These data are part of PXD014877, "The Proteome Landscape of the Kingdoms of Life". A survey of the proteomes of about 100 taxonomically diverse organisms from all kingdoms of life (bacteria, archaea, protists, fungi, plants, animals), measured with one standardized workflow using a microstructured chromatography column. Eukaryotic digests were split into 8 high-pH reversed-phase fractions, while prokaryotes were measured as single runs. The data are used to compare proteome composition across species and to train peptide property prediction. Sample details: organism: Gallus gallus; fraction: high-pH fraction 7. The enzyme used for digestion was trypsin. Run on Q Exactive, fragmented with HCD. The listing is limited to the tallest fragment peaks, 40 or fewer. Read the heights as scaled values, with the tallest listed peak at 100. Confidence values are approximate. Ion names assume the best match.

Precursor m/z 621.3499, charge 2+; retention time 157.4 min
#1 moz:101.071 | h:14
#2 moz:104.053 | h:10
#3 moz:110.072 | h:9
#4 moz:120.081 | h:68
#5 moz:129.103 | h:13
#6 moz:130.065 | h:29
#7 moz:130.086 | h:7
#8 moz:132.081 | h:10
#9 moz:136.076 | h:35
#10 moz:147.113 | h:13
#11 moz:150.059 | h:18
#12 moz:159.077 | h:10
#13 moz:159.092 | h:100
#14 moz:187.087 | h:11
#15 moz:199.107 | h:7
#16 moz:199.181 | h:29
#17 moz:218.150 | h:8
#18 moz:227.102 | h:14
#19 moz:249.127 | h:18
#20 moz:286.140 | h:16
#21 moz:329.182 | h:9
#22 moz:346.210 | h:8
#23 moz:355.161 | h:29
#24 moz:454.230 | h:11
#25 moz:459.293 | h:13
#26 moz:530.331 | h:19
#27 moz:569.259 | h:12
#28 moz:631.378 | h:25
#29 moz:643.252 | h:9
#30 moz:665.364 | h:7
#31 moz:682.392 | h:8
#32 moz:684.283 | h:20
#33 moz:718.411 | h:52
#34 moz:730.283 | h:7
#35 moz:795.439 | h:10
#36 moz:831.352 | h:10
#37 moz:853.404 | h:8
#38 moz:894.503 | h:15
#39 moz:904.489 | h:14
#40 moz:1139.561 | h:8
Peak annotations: 150.059 y1 +M | 249.127 y2 +V | 795.439 b9 | 894.503 b10 +V | 104.053 immonium M
Likeliest peptide: LGPALATGNVVVM
Match confidence: 0.85
PTMs: none; Chemical formula: C55H96N14O16S; Calculated monoisotopic mass: 1240.6849 Da; Bonds covered: 4 of 12; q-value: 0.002; Measured neutral mass: 1240.685 Da; Specificity: one end was not made by the enzyme; Stretches of unproven order: L1-N9